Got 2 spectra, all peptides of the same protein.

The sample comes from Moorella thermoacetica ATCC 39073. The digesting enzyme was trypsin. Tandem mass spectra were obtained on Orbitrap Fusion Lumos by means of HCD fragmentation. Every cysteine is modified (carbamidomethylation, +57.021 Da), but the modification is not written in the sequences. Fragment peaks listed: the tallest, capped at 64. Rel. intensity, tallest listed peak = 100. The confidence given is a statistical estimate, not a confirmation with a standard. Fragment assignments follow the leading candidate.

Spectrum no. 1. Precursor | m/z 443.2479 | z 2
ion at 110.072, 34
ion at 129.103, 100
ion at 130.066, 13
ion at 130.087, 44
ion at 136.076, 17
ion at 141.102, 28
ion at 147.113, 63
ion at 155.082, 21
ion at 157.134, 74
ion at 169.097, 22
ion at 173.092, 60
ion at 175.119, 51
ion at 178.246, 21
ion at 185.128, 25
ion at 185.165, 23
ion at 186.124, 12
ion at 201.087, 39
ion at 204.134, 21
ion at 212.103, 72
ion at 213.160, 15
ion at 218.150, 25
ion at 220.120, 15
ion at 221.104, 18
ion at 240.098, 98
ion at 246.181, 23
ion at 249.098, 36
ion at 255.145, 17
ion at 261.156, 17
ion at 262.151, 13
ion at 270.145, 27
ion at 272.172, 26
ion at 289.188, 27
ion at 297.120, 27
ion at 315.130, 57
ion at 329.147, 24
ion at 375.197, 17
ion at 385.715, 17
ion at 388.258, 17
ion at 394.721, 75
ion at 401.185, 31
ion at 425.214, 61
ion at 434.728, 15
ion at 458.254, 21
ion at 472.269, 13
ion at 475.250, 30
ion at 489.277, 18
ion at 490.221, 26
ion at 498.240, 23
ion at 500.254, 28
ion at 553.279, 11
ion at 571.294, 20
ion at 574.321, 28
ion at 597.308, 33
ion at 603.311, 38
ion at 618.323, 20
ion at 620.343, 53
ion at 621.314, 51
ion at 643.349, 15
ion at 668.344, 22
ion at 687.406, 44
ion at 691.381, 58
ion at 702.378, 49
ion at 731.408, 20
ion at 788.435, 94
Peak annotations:
- 129.10: y1-H2O
- 130.09: y1-NH3
- 147.11: y1
- 218.15: y2
- 270.15: int(PAT)
- 289.19: y3
- 385.72: y8-H2O²⁺
- 388.26: y4
- 394.72: y8²⁺
- 401.19: int(PATM)
- 498.24: b5
- 500.25: int(PATMV)
- 571.29: int(PATMVA)
- 597.31: b6
- 620.34: y6
- 668.34: b7
- 691.38: y7
- 788.44: y8
Possible sequences:
#1 PPATMVAAK | 99%

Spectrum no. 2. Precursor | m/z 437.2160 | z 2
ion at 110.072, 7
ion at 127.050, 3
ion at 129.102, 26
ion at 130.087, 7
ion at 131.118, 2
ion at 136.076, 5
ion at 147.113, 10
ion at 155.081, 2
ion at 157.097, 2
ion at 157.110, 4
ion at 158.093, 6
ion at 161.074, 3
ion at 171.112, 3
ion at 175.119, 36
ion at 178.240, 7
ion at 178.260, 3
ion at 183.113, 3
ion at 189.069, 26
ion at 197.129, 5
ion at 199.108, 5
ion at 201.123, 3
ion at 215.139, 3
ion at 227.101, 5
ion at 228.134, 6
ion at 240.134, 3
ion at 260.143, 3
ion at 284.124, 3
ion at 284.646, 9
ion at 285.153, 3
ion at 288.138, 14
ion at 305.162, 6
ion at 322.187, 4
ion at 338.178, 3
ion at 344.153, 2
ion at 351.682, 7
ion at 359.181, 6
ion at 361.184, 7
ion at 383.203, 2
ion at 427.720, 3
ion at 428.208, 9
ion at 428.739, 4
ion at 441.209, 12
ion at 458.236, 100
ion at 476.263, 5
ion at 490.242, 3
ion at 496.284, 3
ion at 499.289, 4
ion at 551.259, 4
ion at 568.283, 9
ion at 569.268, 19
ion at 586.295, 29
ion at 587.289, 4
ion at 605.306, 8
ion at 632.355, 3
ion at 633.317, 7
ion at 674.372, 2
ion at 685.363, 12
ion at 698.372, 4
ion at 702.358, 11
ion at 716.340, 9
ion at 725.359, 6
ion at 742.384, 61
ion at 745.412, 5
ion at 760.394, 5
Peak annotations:
- 129.10: int(GV-CO)
- 155.08: int(PG)
- 157.10: int(GV)
- 157.11: y1-H2O
- 158.09: y1-NH3
- 161.07: a2
- 175.12: y1
- 189.07: b2
- 228.13: int(VQ)
- 260.14: a3
- 284.12: int(PGE)
- 284.65: y5-H2O²⁺
- 288.14: b3
- 344.15: y3-NH3
- 361.18: y3
- 428.21: parent-H2O²⁺
- 441.21: y4-NH3
- 458.24: y4
- 568.28: y5-H2O
- 569.27: y5-NH3
- 586.30: y5
- 685.36: y6
- 725.36: y7-NH3
- 742.38: y7
Possible sequences:
#1 MGVQPGER | 99%

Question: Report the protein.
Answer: AMP-dependent synthetase and ligase (Moth_0503, Q2RL56).

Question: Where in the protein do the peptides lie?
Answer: MGVQPGER (45-52), PPATMVAAK (141-149).

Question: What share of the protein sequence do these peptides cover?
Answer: Covered residues: 17/492 (3%).